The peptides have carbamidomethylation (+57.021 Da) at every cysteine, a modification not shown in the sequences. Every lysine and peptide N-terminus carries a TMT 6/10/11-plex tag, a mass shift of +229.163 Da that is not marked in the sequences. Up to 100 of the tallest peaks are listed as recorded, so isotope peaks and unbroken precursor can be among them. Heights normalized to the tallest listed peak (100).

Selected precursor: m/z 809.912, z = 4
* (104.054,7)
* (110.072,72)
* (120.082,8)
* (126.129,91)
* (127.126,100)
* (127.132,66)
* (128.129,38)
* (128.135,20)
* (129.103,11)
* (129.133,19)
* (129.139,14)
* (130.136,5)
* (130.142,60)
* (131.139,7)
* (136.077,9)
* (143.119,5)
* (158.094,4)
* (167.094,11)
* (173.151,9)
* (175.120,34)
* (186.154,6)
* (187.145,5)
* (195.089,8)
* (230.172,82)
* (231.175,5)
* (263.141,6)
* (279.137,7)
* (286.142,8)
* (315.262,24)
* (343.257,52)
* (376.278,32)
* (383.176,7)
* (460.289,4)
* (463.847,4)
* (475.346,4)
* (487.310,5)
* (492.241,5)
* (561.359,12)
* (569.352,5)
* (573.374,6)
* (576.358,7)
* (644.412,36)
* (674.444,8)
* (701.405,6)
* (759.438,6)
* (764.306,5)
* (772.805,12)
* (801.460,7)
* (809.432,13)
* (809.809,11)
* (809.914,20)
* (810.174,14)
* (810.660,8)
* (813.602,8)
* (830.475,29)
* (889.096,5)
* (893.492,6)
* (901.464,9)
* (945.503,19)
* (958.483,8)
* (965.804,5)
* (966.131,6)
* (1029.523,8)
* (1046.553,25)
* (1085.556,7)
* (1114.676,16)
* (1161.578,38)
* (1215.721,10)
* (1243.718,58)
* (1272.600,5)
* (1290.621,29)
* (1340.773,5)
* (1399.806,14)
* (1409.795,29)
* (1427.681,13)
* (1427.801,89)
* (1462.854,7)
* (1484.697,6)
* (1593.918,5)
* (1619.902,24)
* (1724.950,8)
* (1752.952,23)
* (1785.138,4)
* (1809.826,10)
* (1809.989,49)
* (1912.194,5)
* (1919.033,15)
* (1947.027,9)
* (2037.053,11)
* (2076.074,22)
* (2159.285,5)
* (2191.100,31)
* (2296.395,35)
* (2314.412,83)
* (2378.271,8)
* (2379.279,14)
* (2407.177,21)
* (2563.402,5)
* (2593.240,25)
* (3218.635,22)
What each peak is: [(175.120, "y1"), (460.289, "y4"), (573.374, "y5"), (644.412, "y6"), (759.438, "y7"), (830.475, "y8"), (945.503, "y9"), (1046.553, "y10"), (1161.578, "y11"), (1290.621, "y12"), (1427.681, "y13"), (1484.697, "y14"), (343.257, "b1"), (569.352, "b3"), (1114.676, "b6"), (1243.718, "b7"), (1340.773, "b8"), (1427.801, "b9"), (1752.952, "b12"), (1947.027, "b14"), (2076.074, "b15"), (2191.100, "b16"), (2407.177, "b18"), (2593.240, "b20"), (158.094, "y1-17"), (1029.523, "y10-17"), (1272.600, "y12-18"), (1409.795, "b9-18"), (315.262, "a1"), (1215.721, "a7"), (1399.806, "a9"), (1724.950, "a12"), (1919.033, "a14"), (809.914, "prec^4"), (167.094, "int(GH-28)"), (195.089, "int(GH)"), (383.176, "int(PPMG)"), (487.310, "int(KE)"), (901.464, "int(PEGMKE)"), (104.054, "immonium M"), (110.072, "immonium H"), (230.172, "tag ion"), (126.129, "tag reporter"), (127.126, "tag reporter"), (127.132, "tag reporter"), (128.129, "tag reporter"), (128.135, "tag reporter"), (129.133, "tag reporter"), (129.139, "tag reporter"), (130.136, "tag reporter"), (130.142, "tag reporter"), (131.139, "tag reporter"), (231.175, "tag ion+i")]
Interpretation: LPEGMKEPSPPMGHEDTDADAIATIR, probability 99%
PTMs: only the fixed ones
Formula: C133[13C]8H228N34[15N]2O46S2
Calculated monoisotopic mass: 3235.6259 Da
Backbone bonds with an ion: 18 of 25
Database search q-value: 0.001
Species: Cupriavidus necator
Order not shown by the fragments: P2-E3, G4-K6, P10-M12, A23-I25

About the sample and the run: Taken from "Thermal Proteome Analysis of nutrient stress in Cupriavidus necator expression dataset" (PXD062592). Derived from Cupriavidus necator H16. The sample: strain: H16; material: cells. Proteins were digested with trypsin. Instrument used: Q Exactive. Note that fragments of known charge are reported as if singly charged.